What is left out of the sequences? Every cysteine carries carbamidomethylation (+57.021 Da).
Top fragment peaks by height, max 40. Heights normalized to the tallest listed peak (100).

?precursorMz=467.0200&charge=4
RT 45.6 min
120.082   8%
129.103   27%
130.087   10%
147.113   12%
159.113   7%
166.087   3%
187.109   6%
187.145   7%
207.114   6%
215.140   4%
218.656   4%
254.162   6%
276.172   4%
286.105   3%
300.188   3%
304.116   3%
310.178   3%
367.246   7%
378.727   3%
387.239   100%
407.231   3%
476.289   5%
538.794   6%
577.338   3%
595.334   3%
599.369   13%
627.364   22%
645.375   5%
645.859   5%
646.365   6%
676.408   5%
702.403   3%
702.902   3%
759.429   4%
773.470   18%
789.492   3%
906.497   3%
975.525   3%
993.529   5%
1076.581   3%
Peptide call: VSFKITLTSDPRLPYK - 99%
Mods: none | Chemical formula: C87H141N21O24 | Monoisotopic mass: 1864.0458 Da | Error: +2.7 ppm | Intensity explained: 86% | Protein: Ubiquitin-fold modifier 1 (UFM1, P61960) | Measured neutral mass: 1864.051 Da
Fragment matches:
immonium F 120.082
y1-H2O+ 129.103
y1-NH3+ 130.087
y1+ 147.113
a2+ 159.113
b2+ 187.109
int(IT-CO) 187.145
int(IT) 215.140
int(PR) 254.162
int(FK) 276.172
int(TSD-H2O) 286.105
int(TSD) 304.116
y2+ 310.178
int(PRL) 367.246
y6-NH3++ 378.727
y6++ 387.239
y3+ 407.231
int(SFKI) 476.289
y9++ 538.794
b11++ 595.334
int(PRLPY) 627.364
y11++ 645.859
y11++ iso1 646.365
b6+ 676.408
y12++ 702.403
y12++ iso1 702.902
y6+ 773.470
b7+ 789.492
y8+ 975.525
y9+ 1076.581

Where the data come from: This sample is of Homo sapiens origin. Proteins were digested with trypsin. Fragmentation: HCD.